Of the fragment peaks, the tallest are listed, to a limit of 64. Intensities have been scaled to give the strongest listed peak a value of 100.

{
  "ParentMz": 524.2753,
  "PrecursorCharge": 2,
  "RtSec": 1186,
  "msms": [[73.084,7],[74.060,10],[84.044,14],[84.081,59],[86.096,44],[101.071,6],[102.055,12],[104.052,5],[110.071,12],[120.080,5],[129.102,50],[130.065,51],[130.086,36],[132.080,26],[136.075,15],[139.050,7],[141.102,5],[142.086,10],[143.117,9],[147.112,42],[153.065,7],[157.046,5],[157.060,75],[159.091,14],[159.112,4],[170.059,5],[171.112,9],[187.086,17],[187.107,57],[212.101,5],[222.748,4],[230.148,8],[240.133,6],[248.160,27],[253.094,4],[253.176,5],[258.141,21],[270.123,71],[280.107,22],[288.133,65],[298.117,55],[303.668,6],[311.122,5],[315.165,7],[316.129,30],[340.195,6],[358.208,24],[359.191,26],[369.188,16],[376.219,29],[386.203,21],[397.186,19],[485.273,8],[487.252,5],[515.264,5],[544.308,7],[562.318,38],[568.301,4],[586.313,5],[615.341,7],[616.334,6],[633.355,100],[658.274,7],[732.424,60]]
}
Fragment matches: 147.112 = y1; 248.160 = y2; 376.219 = y3; 562.318 = y4; 633.355 = y5; 732.424 = y6; 316.129 = b2; 129.102 = y1-H2O; 130.086 = y1-NH3; 230.148 = y2-H2O; 358.208 = y3-H2O; 359.191 = y3-NH3; 544.308 = y4-H2O; 615.341 = y5-H2O; 616.334 = y5-NH3; 298.117 = b2-H2O; 397.186 = b3-H2O; 102.055 = a1; 288.133 = a2; 143.117 = int. VA-CO; 171.112 = int. VA; 315.165 = int. K[Carboxymethyl]Q; 386.203 = int. AK[Carboxymethyl]Q; 485.273 = int. VAK[Carboxymethyl]Q; 487.252 = int. AK[Carboxymethyl]QT; 74.060 = imm T; 84.044 = imm E-H2O; 84.081 = imm K-NH3; 101.071 = imm Q; 159.091 = imm W
Candidate sequences:
#1 EWVAK[Carboxymethyl]QTK: favoured

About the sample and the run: Species listed for the study: Caenorhabditis elegans and Homo sapiens. Protease used: trypsin. For these measurements the instrument was Q Exactive HF and fragmentation was done by HCD.